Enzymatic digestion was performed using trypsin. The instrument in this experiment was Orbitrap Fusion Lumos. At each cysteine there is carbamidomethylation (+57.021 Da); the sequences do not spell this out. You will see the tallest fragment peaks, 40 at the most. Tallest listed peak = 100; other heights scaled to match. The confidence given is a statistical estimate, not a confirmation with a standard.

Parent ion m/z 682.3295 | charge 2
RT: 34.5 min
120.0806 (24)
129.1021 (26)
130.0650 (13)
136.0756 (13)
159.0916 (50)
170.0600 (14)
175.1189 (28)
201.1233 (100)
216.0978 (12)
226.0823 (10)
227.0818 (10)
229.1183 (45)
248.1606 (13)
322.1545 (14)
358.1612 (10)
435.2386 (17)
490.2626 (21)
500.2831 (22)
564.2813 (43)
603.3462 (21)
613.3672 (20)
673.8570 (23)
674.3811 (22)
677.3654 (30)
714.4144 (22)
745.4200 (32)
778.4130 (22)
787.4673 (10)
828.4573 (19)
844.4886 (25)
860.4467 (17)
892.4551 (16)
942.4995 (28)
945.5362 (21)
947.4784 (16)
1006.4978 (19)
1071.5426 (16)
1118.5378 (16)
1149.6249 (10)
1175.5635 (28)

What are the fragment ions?
175.1189 -> y1, 322.1545 -> y2, 435.2386 -> y3, 564.2813 -> y4, 677.3654 -> y5, 778.4130 -> y6, 892.4551 -> y7, 1006.4978 -> y8, 229.1183 -> b2, 358.1612 -> b3, 500.2831 -> y4-CH4SO, 613.3672 -> y5-CH4SO, 714.4144 -> y6-CH4SO, 828.4573 -> y7-CH4SO, 942.4995 -> y8-CH4SO, 1071.5426 -> y9-CH4SO, 201.1233 -> a2

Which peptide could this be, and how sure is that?
1. DLENNTIEIM(+15.99)R (confidence 99%)
Probable co-eluting peptide: WGGNSDAALSIDR (2+), giving 490.2626 -> y4, 603.3462 -> y5, 674.3811 -> y6, 745.4200 -> y7, 860.4467 -> y8, 947.4784 -> y9, 1118.5378 -> y11, 1175.5635 -> y12